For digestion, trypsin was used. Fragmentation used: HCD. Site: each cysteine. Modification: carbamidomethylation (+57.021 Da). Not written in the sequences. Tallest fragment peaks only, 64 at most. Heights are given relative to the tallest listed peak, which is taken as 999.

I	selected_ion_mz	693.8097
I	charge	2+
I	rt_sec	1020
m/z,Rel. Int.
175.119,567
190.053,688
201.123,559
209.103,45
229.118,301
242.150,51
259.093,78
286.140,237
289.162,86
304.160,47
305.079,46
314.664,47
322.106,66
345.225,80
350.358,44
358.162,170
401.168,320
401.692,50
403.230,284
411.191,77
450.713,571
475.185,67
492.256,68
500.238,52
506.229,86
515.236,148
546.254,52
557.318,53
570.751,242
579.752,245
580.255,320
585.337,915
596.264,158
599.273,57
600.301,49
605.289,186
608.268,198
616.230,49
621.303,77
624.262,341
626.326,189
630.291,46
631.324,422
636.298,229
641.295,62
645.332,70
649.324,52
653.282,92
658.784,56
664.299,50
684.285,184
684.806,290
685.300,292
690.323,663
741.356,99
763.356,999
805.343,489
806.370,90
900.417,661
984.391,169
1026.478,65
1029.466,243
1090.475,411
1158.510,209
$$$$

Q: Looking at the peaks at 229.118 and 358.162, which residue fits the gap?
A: Measured gap 129.044 versus residue mass 129.043: a match to glutamate (E).

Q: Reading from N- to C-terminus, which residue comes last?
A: Arginine, symbol R.

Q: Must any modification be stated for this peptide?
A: Yes. Modification(s): deamidation on N1.

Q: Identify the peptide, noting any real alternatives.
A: N(+0.98)IEEHASSDVER (high, 99%)

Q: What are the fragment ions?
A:
175.119	y1
304.160	y2
403.230	y3
605.289	y5
763.356	y7
900.417	y8
450.713	y8^2+
1029.466	y9
515.236	y9^2+
1158.510	y10
579.752	y10^2+
636.298	y11^2+
229.118	b2
358.162	b3
624.262	b5
984.391	b9
506.229	y9-H2O^2+
570.751	y10-H2O^2+
201.123	a2
596.264	a5
684.806	precursor-H2O^2+
685.300	precursor-NH3^2+
209.103	internal HA
259.093	internal EE
580.255	y10^2+ iso1